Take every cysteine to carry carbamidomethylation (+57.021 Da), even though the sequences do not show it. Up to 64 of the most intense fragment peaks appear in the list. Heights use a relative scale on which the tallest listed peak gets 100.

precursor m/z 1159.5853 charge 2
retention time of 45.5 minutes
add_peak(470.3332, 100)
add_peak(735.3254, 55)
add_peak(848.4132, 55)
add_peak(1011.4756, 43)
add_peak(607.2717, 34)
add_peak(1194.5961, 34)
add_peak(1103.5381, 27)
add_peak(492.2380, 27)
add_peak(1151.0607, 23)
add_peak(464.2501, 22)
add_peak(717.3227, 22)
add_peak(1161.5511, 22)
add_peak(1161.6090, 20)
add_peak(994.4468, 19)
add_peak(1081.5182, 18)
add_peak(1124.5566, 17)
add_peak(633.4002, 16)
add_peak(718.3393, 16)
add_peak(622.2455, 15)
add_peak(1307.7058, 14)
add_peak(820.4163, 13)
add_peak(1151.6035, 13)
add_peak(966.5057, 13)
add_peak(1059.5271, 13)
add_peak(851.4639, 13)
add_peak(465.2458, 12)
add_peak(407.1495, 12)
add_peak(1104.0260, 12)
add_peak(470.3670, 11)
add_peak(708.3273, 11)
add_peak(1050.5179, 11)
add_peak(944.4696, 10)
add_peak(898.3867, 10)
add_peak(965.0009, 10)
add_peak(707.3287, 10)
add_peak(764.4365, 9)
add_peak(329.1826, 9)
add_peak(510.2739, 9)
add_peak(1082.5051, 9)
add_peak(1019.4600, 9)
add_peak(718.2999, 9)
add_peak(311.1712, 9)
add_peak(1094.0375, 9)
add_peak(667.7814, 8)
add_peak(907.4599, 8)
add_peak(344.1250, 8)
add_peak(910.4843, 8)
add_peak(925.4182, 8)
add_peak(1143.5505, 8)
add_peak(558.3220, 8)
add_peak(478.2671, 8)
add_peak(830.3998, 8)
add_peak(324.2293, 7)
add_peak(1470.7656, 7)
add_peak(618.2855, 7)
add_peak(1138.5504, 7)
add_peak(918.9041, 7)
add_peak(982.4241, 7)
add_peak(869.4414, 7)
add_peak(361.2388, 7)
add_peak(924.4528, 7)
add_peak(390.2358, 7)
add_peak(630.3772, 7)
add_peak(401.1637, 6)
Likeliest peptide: ISQYDGALYLLDDSMYPLLK 0.99
Mods: none
Formula: C107H164N22O33S
Calculated mass: 2317.1552 Da
Bond coverage: 14 of 19
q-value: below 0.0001
Peak assignments:
311.1712 → b3-H2O+
324.2293 → int PLL
329.1826 → b3+
390.2358 → int LYL
464.2501 → a4+
470.3332 → y4+
492.2380 → b4+
607.2717 → b5+
633.4002 → y5+
717.3227 → b7-H2O+
718.2999 → b7-NH3+
735.3254 → b7+
764.4365 → y6+
820.4163 → a8+
830.3998 → b8-H2O+
848.4132 → b8+
851.4639 → y7+
966.5057 → y8+
994.4468 → b9-NH3+
1011.4756 → b9+
1050.5179 → y18-H2O++
1059.5271 → y18++
1081.5182 → y9+
1094.0375 → y19-H2O++
1124.5566 → b10+
1151.0607 → prec-NH3++
1194.5961 → y10+
1307.7058 → y11+
1470.7656 → y12+

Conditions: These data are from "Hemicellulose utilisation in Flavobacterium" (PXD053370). The sample is from Flavobacterium sp. F52. Recorded for this sample: strain: DSM2064 (UW101); material: whole cells; medium: minimal A medium with xyloglucan. Cleavage enzyme: trypsin. The experiment used Orbitrap Fusion as its mass spectrometer.